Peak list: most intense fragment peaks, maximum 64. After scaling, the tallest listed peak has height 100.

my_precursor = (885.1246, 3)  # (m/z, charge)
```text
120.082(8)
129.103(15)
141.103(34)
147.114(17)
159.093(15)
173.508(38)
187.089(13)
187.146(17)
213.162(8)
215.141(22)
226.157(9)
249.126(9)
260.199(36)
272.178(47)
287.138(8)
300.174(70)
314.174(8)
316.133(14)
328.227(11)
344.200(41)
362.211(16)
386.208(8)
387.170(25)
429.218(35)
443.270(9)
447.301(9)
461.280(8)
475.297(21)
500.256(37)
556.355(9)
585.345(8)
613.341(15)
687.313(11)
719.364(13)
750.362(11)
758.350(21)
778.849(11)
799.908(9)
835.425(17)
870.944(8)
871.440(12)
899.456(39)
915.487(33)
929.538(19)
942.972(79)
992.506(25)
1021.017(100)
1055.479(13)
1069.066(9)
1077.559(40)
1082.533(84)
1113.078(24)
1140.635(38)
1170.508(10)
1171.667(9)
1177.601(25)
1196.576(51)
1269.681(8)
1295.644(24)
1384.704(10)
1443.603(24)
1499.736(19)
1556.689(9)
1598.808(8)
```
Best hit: LWEALGVSGAAVDDEPKPVTNEDIK (high)
PTMs: none; Precursor error: +8.9 ppm; Explained intensity: 60%; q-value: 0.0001; Taxon: Saccharomyces cerevisiae; Observed mass: 2652.352 Da; Order taken from the database: L1-W2, P16-K17, P18-V19, T20-D23
Peak assignments:
1021.017 y20 2+
942.972 y18 2+
300.174 b2
272.178 a2
1077.559 y21 2+
899.456 y17 2+
1140.635 y10
500.256 b4
260.199 y2
429.218 b3
915.487 y8
387.170 int(WEA)
1177.601 y23 2+
992.506 y19 2+
1113.078 y22 2+
1499.736 y13
835.425 y15 2+
147.114 y1
129.103 y1-H2O
159.093 imm. W
613.341 b5
316.133 int(WE)
719.364 y6
871.440 y16 2+ isotope
1384.704 y12
226.157 int(PK)
799.908 y14 2+
314.174 int(EAL)
1598.808 y14
1269.681 y11
870.944 y16 2+
287.138 int(SGAA)
585.345 a5

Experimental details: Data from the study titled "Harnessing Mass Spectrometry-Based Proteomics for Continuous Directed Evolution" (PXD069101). The sample was sourced from Saccharomyces cerevisiae. Conditions of this sample: method: nano C18 LC, Orbitrap Fusion DDA, label-free. Enzymatic digestion was performed using trypsin. Fragmentation mode: HCD.